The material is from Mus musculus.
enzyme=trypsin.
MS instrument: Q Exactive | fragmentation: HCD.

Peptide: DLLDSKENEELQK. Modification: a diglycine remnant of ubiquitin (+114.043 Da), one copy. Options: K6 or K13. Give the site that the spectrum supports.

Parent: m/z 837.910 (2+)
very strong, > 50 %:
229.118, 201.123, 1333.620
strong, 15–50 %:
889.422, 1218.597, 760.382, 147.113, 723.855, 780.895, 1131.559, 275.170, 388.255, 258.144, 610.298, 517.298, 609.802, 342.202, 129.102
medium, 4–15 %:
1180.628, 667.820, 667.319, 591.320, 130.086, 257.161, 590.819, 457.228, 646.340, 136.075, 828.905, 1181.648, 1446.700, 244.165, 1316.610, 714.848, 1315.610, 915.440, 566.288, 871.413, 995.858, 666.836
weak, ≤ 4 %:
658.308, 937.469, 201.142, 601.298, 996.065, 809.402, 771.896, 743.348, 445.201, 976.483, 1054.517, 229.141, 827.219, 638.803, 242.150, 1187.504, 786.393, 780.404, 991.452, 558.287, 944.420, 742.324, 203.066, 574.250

y1 at 147.113, y2 at 275.170 and y7 at 889.422: consistent with K6, not with K13. K6 is the site: DLLDSK(gg)ENEELQK.

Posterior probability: 0.99
Marked peaks:
- 147.11: y1
- 275.17: y2
- 388.26: y3
- 517.30: y4
- 646.34: y5
- 760.38: y6
- 889.42: y7
- 1131.56: y8
- 566.29: y8++
- 1218.60: y9
- 609.80: y9++
- 1333.62: y10
- 667.32: y10++
- 1446.70: y11
- 723.86: y11++
- 780.40: y12++
- 229.12: b2
- 342.20: b3
- 457.23: b4
- 786.39: b6
- 915.44: b7
- 129.10: y1-H2O
- 130.09: y1-NH3
- 257.16: y2-H2O
- 258.14: y2-NH3
- 871.41: y7-H2O
- 1315.61: y10-H2O
- 658.31: y10-H2O++
- 714.85: y11-H2O++
- 201.12: a2
- 828.91: parent-H2O++
- 203.07: internal DS
- 242.15: internal LQ
- 445.20: internal DSK(gg)
- 558.29: internal LDSK(gg)
- 574.25: internal DSK(gg)E
- 610.30: y9++ isotope
- 667.82: y10++ isotope
- 1316.61: y10-H2O isotope